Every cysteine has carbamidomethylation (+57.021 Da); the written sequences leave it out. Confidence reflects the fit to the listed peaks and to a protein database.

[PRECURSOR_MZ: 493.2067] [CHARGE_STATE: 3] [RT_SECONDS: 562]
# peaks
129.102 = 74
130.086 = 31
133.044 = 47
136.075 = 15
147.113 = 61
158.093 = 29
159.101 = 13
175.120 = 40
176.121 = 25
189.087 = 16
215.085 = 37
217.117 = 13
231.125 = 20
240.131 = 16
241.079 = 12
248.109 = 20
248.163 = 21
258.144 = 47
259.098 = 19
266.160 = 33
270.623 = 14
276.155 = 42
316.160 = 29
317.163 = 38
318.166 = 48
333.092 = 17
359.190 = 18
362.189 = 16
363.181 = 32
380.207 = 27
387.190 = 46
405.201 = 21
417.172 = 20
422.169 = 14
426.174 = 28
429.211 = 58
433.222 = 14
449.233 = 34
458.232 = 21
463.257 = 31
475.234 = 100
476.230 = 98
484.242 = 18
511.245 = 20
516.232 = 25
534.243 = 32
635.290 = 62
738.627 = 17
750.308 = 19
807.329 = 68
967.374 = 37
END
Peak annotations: 129.10 y1-H2O, 130.09 y1-NH3, 133.04 imm(C(cam)), 147.11 y1, 258.14 y2-H2O, 266.16 b2, 276.16 y2, 362.19 b3-H2O, 363.18 b3-NH3, 380.21 b3, 387.19 y3-H2O, 405.20 y3, 422.17 b7 2+, 511.25 b4, 516.23 y4-H2O, 534.24 y4, 635.29 y5, 750.31 y6, 807.33 y7, 967.37 y8
Leading candidate: KHNMCGDTEEEK
Posterior probability: 99%
PTMs: only the fixed ones
Error: +0.6 ppm
Backbone bonds with an ion: 10 of 11
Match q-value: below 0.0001
From protein: Glutathione S-transferase Mu 5 (Gstm5, P48774)
Protein positions: 86-97
Taxon: Mus musculus
Precursor neutral mass: 1476.598 Da
Order not fixed by the main ion series: K1-H2

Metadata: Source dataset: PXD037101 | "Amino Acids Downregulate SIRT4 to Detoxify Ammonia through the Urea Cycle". This sample is of Mus musculus origin. The sample: material: liver; extract: carbamyl-lysine peptide immunoenrichment. Protein cleavage by trypsin. Measured on Orbitrap Fusion Lumos (HCD).